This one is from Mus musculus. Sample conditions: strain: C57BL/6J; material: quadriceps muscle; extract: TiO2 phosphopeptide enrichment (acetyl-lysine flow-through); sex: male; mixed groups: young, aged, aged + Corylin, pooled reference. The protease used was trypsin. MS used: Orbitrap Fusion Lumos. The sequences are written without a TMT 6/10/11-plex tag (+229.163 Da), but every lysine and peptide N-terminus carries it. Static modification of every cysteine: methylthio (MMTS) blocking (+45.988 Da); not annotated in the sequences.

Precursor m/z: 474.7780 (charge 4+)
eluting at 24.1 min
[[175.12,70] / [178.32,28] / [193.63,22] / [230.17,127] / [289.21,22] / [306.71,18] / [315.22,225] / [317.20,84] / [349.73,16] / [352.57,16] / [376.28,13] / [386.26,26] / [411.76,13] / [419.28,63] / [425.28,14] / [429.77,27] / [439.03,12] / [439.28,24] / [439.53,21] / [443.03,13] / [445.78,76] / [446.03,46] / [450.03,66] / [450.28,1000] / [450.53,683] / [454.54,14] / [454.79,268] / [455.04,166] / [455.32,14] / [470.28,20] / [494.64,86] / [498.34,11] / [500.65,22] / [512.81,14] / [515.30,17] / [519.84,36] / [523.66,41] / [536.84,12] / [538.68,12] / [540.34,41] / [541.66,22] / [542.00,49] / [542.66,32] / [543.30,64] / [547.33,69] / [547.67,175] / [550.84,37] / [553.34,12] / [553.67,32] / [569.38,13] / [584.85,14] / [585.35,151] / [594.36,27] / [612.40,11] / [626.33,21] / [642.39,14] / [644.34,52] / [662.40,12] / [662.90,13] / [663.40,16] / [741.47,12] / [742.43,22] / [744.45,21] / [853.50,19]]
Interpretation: SPETVKS[+79.9663]PKR (98%)
Chemical formula: C72[13C]12H146N18[15N]3O25P
Bond coverage: 6 of 9
Source protein: Titin (Ttn, A2ASS6)
Location: 34464-34473
Protein's organism: Mus musculus
Residues the ladder does not order: P2-E3, V5-K6, P8-K9
Assignments:
[[175.12,70] (y1) / [178.32,28] (n/a) / [193.63,22] (n/a) / [230.17,127] (cleaved tag) / [289.21,22] (a1) / [306.71,18] (y3-NH3^2) / [315.22,225] (y3^2) / [317.20,84] (b1) / [349.73,16] (y4-H3PO4^2) / [352.57,16] (n/a) / [376.28,13] (n/a) / [386.26,26] (a2) / [411.76,13] (n/a) / [419.28,63] (n/a) / [425.28,14] (n/a) / [429.77,27] (n/a) / [439.03,12] (n/a) / [439.28,24] (n/a) / [439.53,21] (n/a) / [443.03,13] (n/a) / [445.78,76] (n/a) / [446.03,46] (n/a) / [450.03,66] (n/a) / [450.28,1000] (precursor-H3PO4^4) / [450.53,683] (precursor-H3PO4^4 iso1) / [454.54,14] (n/a) / [454.79,268] (n/a) / [455.04,166] (n/a) / [455.32,14] (internal PK) / [470.28,20] (precursor-H2O^4) / [494.64,86] (n/a) / [498.34,11] (n/a) / [500.65,22] (n/a) / [512.81,14] (n/a) / [515.30,17] (a3) / [519.84,36] (n/a) / [523.66,41] (n/a) / [536.84,12] (n/a) / [538.68,12] (n/a) / [540.34,41] (n/a) / [541.66,22] (n/a) / [542.00,49] (n/a) / [542.66,32] (n/a) / [543.30,64] (b3) / [547.33,69] (n/a) / [547.67,175] (n/a) / [550.84,37] (b6^2) / [553.34,12] (n/a) / [553.67,32] (n/a) / [569.38,13] (n/a) / [584.85,14] (n/a) / [585.35,151] (b7-H3PO4^2) / [594.36,27] (n/a) / [612.40,11] (y3-NH3) / [626.33,21] (b4-H2O) / [642.39,14] (n/a) / [644.34,52] (b4) / [662.40,12] (n/a) / [662.90,13] (n/a) / [663.40,16] (n/a) / [741.47,12] (y9-H3PO4^2) / [742.43,22] (n/a) / [744.45,21] (n/a) / [853.50,19] (n/a)]